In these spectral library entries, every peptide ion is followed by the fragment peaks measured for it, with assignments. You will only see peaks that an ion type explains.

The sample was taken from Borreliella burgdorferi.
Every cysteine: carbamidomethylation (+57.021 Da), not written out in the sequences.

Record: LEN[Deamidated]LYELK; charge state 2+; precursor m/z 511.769
84.045, 9.1 [imm. E-H2O]
84.081, 52.9 [imm. K-NH3]
86.097, 90.9 [imm. L/I]
102.055, 12.1 [imm. E]
129.103, 100.0 [y1-H2O]
130.087, 49.6 [y1-NH3]
136.076, 47.9 [imm. Y]
147.113, 79.8 [y1]
215.140, 6.6 [a2]
242.187, 7.3 [y2-H2O]
260.197, 63.3 [y2]
371.230, 5.5 [y3-H2O]
389.241, 5.8 [y3]
455.241, 39.3 [y7++]
634.314, 9.6 [b5]
735.349, 10.0 [a6]
763.343, 40.4 [b6]
780.402, 8.7 [y6]
876.427, 8.1 [b7]
909.430, 10.9 [y7]
Match confidence: fairly confident

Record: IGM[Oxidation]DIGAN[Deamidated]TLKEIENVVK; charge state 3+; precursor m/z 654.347
129.102, 100.0 [y1-H2O]
130.086, 33.9 [y1-NH3]
143.118, 41.8 [a2]
147.113, 63.2 [y1]
171.113, 23.0 [b2]
246.182, 23.6 [y2]
290.150, 23.7 [a3]
433.175, 19.4 [b4]
708.394, 42.0 [y13++]
708.894, 47.6 [y13++ isotope]
764.934, 14.5 [y14++]
830.461, 22.4 [y7]
892.480, 16.6 [y17-CH4SO++]
924.477, 36.8 [y17++]
958.559, 18.5 [y8]
1287.712, 21.0 [y11]
1415.769, 20.7 [y13]
Match confidence: confident